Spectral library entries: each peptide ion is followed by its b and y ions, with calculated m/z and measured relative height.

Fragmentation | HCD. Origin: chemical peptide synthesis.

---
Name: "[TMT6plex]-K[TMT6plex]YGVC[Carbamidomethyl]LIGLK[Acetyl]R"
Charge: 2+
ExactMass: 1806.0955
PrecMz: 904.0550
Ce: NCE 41
peak_mz: [175.119, 515.330, 533.810, 587.428, 590.352, 628.414, 646.894, 675.404, 741.498, 750.491, 807.513, 906.581, 1057.619, 1066.612, 1179.696, 1220.682, 1632.991]
int: [0.74, 0.21, 1.00, 0.50, 0.39, 0.12, 0.14, 0.15, 0.10, 0.10, 0.14, 0.15, 0.13, 0.25, 0.09, 0.15, 0.06]
ann: ["y1+", "y4+", "b5++", "b1+", "b6++", "y5+", "b7++", "b8++", "y6+", "b2+", "b3+", "b4+", "y9+", "b5+", "b6+", "y10+", "b10+"]

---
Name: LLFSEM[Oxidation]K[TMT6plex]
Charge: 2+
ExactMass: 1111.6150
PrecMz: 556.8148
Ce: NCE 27
peak_mz: [227.175, 370.197, 374.244, 376.276, 443.731, 461.276, 500.273, 523.311, 590.318, 652.354, 737.354, 739.386, 886.454]
int: [0.45, 0.17, 0.09, 0.18, 1.00, 0.04, 0.13, 0.27, 0.02, 0.18, 0.01, 0.40, 0.24]
ann: ["b2+", "y4++", "b3+", "y1+", "y5++", "b4+", "y6++", "y2+", "b5+", "y3+", "b6+", "y4+", "y5+"]

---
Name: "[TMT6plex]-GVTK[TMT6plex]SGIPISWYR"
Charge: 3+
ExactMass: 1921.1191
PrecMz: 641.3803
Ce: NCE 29
peak_mz: [175.119, 287.192, 338.182, 386.260, 411.219, 422.786, 466.302, 487.308, 494.813, 524.262, 551.355, 599.882, 611.294, 656.424, 699.940, 718.417, 724.378, 768.940, 792.979, 818.475, 821.430, 874.511, 934.515, 988.619, 991.536, 1078.568, 1101.703]
int: [0.40, 0.05, 0.05, 0.07, 0.04, 0.07, 0.06, 0.04, 0.39, 0.04, 1.00, 0.06, 0.10, 0.29, 0.46, 0.05, 0.04, 0.12, 0.13, 0.06, 0.59, 0.20, 0.04, 0.02, 0.08, 0.08, 0.10]
ann: ["y1+", "b1+", "y2+", "b2+", "y6++", "b4++", "b5++", "b3+", "b6++", "y3+", "b7++", "b8++", "y4+", "b9++", "b10++", "y10++", "y5+", "y11++", "b11++", "y12++", "y6+", "b12++", "y7+", "b6+", "y8+", "y9+", "b7+"]

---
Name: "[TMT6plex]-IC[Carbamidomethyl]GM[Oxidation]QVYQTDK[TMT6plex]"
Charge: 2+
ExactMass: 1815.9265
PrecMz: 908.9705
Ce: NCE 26
peak_mz: [343.254, 376.276, 491.303, 503.285, 560.306, 592.350, 720.409, 835.400, 883.472, 934.469, 982.541, 1097.532, 1110.599, 1225.591, 1314.656, 1326.638, 1441.665, 1474.687]
int: [0.43, 1.00, 0.11, 0.14, 0.05, 0.15, 0.15, 0.11, 0.51, 0.25, 0.11, 0.19, 0.16, 0.10, 0.10, 0.10, 0.93, 0.28]
ann: ["b1+", "y1+", "y2+", "b2+", "b3+", "y3+", "y4+", "b5+", "y5+", "b6+", "y6+", "b7+", "y7+", "b8+", "y9+", "b9+", "b10+", "y10+"]

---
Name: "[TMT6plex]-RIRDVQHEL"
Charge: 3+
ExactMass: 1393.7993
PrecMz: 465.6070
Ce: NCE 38
peak_mz: [132.102, 193.639, 261.145, 328.232, 385.745, 398.203, 435.280, 499.309, 567.838, 625.330, 632.360, 655.456, 770.483, 869.552, 997.610]
int: [0.13, 0.01, 0.01, 0.10, 0.36, 0.09, 0.21, 1.00, 0.32, 0.02, 0.06, 0.02, 0.03, 0.01, 0.03]
ann: ["y1+", "b1++", "y2+", "b3++", "b4++", "y3+", "b5++", "b6++", "b7++", "y5+", "b8++", "b3+", "b4+", "b5+", "b6+"]